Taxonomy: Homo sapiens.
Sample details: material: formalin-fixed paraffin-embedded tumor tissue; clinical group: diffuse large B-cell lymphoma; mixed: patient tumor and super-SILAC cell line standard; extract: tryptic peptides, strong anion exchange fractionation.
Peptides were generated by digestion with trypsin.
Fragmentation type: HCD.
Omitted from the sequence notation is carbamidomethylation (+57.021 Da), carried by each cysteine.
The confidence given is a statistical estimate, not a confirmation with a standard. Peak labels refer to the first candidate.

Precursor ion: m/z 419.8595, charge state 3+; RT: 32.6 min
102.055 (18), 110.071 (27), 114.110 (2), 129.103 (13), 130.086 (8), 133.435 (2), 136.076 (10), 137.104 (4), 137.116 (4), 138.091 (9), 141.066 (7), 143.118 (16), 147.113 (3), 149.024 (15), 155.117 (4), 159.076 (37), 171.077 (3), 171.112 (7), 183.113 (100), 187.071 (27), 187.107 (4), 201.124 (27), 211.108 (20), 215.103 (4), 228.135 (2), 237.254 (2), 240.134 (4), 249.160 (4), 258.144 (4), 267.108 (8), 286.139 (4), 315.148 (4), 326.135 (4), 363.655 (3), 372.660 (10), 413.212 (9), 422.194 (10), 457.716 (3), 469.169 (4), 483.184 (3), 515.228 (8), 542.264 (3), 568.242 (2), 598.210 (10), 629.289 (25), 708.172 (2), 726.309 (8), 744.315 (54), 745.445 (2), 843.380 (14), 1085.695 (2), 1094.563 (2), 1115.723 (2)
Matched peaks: a1 (102.055); H immonium (110.071); y1-H2O (129.103); y1-NH3 (130.086); int. AV-CO (143.118); y1 (147.113); int. N[Deamidated]A-CO (159.076); int. AV (171.112); int. N[Deamidated]A (187.071); int. VN[Deamidated]-CO (187.107); a2 (201.124); b2-H2O (211.108); int. VN[Deamidated] (215.103); y2-H2O (258.144); int. EH (267.108); int. VN[Deamidated]A (286.139); y5²⁺ (315.148); b3-H2O (326.135); y6-H2O²⁺ (363.655); y6²⁺ (372.660); y3 (413.212); y7²⁺ (422.194); y8²⁺ (457.716); int. DSEH (469.169); int. SEHE (483.184); y9²⁺ (515.228); y4 (542.264); b6 (629.289); y6-H2O (726.309); y6 (744.315); y7 (843.380)
Putative peptide: EVN[Deamidated]AVDSEHEK
Est. probability: 99%
Molecular formula: C51H80N14O23
Theoretical neutral mass: 1256.5521 Da
Error: +3.6 ppm
Share of listed intensity explained: 67%
Backbone bonds with an ion: 8 of 10
Stretches of unproven order: E1-V2, H9-E10